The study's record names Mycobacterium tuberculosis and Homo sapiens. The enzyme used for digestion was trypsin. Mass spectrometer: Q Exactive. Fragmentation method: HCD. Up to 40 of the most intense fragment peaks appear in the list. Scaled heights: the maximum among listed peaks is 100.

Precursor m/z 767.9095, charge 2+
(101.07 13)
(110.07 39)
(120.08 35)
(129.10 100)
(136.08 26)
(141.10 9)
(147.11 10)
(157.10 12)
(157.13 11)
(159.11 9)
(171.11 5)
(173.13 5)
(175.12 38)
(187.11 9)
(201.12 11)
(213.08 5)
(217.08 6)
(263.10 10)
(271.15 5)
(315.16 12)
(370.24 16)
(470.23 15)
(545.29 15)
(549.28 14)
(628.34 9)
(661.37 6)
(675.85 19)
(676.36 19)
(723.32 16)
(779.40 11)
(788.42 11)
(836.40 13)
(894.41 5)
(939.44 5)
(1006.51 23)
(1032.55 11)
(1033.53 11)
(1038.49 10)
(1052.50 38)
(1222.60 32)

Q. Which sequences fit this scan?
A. ALKGIGTDEFTLNR
Probability: 99%

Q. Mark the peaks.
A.
120.08  F immonium
157.13  a2
175.12  y1
271.15  y2-H2O
370.24  b4
675.85  y12 2+
676.36  y12 2+ isotope
779.40  y6
894.41  y7
1032.55  b10
1052.50  y9
1222.60  y11

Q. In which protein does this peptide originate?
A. Annexin A3 (ANXA3, P12429, Homo sapiens), residues 261 to 274.